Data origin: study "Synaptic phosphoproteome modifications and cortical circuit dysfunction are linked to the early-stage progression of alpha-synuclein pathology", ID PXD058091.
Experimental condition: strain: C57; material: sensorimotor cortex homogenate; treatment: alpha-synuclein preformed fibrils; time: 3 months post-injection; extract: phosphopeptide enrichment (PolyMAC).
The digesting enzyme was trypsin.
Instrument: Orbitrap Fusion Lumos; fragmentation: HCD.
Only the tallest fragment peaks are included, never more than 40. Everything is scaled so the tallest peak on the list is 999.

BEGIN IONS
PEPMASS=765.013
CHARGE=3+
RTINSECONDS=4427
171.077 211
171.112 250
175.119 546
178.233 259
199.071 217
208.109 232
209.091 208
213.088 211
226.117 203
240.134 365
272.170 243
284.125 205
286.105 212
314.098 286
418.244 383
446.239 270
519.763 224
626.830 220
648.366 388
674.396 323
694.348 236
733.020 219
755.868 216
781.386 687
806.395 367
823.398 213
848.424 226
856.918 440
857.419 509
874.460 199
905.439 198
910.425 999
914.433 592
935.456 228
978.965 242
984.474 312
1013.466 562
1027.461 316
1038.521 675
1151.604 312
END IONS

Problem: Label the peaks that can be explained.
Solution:
ion	m/z
y1	175.119
y4	418.244
y6	694.348
y7	781.386
y8	910.425
y9	1038.521
y9(2+)	519.763
y10	1151.604
y11(2+)	626.830
y13(2+)	755.868
y14(2+)	806.395
y15(2+)	856.918
b2	171.112
b3-98	240.134
y15(2+)+i	857.419

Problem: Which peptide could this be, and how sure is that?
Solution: GLS(ph)ENTTEETLKESFEGSVR - 98%

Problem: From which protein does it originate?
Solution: Nucleolin (Ncl, Q8CE30), residues 575 to 594.

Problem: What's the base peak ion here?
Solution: It is y8 at m/z 910.425: the last 8 residues (ESFEGSVR), charge 1+.

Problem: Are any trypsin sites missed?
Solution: 1 skipped, after K12.